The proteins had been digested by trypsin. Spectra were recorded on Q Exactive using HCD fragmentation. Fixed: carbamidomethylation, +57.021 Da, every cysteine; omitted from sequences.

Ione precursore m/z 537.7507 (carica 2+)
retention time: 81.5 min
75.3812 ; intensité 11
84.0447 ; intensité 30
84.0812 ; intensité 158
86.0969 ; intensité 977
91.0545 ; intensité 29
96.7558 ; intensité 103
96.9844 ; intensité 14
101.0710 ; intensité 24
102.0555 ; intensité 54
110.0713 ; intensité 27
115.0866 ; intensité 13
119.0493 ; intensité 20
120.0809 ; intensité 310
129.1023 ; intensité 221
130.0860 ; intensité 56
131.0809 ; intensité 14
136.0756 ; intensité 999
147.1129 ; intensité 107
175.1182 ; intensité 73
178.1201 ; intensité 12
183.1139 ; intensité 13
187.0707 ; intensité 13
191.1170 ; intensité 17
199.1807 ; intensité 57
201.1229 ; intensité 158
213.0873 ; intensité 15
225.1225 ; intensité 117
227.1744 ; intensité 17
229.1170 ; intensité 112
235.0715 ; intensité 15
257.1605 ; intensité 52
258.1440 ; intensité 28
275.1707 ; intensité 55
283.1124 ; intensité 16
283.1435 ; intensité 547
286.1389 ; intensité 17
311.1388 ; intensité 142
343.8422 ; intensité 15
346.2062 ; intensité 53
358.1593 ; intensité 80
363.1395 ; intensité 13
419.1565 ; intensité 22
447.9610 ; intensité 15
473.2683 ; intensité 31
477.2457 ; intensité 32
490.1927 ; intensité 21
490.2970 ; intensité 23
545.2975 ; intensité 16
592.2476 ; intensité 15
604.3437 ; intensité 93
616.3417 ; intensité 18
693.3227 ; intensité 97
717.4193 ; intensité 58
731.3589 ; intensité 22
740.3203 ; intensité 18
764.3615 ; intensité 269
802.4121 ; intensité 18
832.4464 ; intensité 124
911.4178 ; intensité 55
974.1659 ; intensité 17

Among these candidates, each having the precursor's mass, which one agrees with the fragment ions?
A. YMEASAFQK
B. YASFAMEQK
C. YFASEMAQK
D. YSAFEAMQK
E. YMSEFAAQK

C; YFASEMAQK. Tally of matched b and y ions: 3 for A, 3 for B, 8 for C, 4 for D and 4 for E.

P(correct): 0.99
Matched peaks:
  84.0447 imm(E-H2O)
  84.0812 imm(K-NH3)
  101.0710 imm(Q)
  102.0555 imm(E)
  120.0809 imm(F)
  129.1023 y_1-H2O+
  130.0860 y_1-NH3+
  136.0756 imm(Y)
  147.1129 y_1+
  257.1605 y_2-H2O+
  258.1440 y_2-NH3+
  275.1707 y_2+
  283.1435 a_2+
  311.1388 b_2+
  346.2062 y_3+
  419.1565 ASEM internal
  477.2457 y_4+
  693.3227 y_6+
  764.3615 y_7+
  911.4178 y_8+